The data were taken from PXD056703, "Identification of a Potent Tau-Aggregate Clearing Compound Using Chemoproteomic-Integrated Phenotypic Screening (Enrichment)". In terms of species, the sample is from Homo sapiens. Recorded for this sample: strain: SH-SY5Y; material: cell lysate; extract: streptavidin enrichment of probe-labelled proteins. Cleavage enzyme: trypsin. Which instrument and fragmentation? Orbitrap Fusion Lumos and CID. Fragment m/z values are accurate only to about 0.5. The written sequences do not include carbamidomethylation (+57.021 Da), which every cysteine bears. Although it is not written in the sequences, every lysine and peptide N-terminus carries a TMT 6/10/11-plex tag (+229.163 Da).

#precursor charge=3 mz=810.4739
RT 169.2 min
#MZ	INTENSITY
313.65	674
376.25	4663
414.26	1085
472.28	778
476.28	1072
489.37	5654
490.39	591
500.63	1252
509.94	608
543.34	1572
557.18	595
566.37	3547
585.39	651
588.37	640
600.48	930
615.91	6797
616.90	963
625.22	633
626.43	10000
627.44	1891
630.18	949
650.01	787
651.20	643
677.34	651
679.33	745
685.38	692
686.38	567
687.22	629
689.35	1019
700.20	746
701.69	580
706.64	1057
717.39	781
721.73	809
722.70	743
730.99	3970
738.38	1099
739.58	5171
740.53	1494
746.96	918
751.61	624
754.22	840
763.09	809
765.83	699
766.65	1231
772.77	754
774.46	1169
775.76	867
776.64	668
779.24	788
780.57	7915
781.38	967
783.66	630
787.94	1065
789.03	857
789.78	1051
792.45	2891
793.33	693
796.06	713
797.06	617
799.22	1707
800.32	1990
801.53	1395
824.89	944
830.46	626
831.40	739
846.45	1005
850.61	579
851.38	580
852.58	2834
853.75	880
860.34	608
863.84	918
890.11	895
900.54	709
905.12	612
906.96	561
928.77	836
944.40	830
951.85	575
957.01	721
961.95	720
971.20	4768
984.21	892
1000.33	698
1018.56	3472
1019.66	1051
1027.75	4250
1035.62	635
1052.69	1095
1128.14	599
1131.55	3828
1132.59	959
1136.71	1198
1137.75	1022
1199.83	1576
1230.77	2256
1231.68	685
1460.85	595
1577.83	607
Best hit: AIESGDTDLVFTVLLHLK
Match confidence: 99%
Modified residues: only the fixed ones; Calculated monoisotopic mass: 2428.3983 Da; Bond coverage: 13 of 17; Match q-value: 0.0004; Neutral mass: 2428.400 Da; Residues whose order the peaks leave open: A1-I2, G5-D8
Annotated peaks:
  376.25 y1
  489.37 y2
  626.43 y3
  739.58 y4
  852.58 y5
  476.28 y6²⁺
  1052.69 y7
  1199.83 y8
  600.48 y8²⁺
  650.01 y9²⁺
  706.64 y10²⁺
  900.54 y14²⁺
  944.40 y15²⁺
  414.26 b2
  543.34 b3
  1018.56 b8
  1131.55 b9
  566.37 b9²⁺
  1230.77 b10
  615.91 b10²⁺
  689.35 b11²⁺
  1577.83 b13
  789.78 b13²⁺
  846.45 b14²⁺
  971.20 b16²⁺
  1027.75 b17²⁺
  1460.85 b12-H2O
  730.99 b12-H2O²⁺
  780.57 b13-H2O²⁺
  774.46 a6
  490.39 y2 13C
  627.44 y3 13C
  740.53 y4 13C
  853.75 y5 13C
  1019.66 b8 13C
  1132.59 b9 13C
  1231.68 b10 13C